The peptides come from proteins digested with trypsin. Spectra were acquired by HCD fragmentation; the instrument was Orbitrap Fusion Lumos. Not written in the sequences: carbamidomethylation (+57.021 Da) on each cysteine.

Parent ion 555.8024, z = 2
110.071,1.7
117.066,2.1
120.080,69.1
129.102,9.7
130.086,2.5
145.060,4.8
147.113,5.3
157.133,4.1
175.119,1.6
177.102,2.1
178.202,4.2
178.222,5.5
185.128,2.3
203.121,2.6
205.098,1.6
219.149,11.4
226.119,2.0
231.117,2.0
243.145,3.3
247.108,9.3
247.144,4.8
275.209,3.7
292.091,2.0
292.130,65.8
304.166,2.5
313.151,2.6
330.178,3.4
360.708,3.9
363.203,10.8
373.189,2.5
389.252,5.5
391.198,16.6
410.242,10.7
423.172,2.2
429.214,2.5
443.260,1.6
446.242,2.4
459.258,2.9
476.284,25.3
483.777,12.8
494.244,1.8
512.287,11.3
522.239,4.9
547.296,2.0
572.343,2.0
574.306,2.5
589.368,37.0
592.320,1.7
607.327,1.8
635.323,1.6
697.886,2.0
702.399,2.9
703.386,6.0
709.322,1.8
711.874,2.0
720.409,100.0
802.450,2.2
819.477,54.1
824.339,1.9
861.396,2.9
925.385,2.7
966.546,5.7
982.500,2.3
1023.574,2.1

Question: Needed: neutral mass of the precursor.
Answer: Result 1109.590 Da; calc: (m/z − 1.00728) × 2.

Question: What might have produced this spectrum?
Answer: SGFVMLSNKK 0.99

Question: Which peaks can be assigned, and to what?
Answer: [(147.113, "y1"), (275.209, "y2"), (389.252, "y3"), (476.284, "y4"), (589.368, "y5"), (720.409, "y6"), (360.708, "y6++"), (819.477, "y7"), (410.242, "y7++"), (966.546, "y8"), (483.777, "y8++"), (1023.574, "y9"), (512.287, "y9++"), (145.060, "b2"), (292.130, "b3"), (391.198, "b4"), (522.239, "b5"), (635.323, "b6"), (129.102, "y1-H2O"), (130.086, "y1-NH3"), (459.258, "y4-NH3"), (572.343, "y5-NH3"), (702.399, "y6-H2O"), (703.386, "y6-NH3"), (802.450, "y7-NH3"), (373.189, "b4-H2O"), (117.066, "a2"), (363.203, "a4"), (494.244, "a5"), (607.327, "a6"), (547.296, "p-NH3++"), (177.102, "internal GF-CO"), (203.121, "internal VM-CO"), (205.098, "internal GF"), (219.149, "internal FV-CO"), (231.117, "internal VM"), (243.145, "internal NK"), (247.144, "internal FV"), (304.166, "internal GFV"), (330.178, "internal SNK"), (443.260, "internal LSNK"), (120.080, "imm(F)")]

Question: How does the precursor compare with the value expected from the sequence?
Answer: The error is -0.1 ppm relative to the theoretical m/z of 555.8024.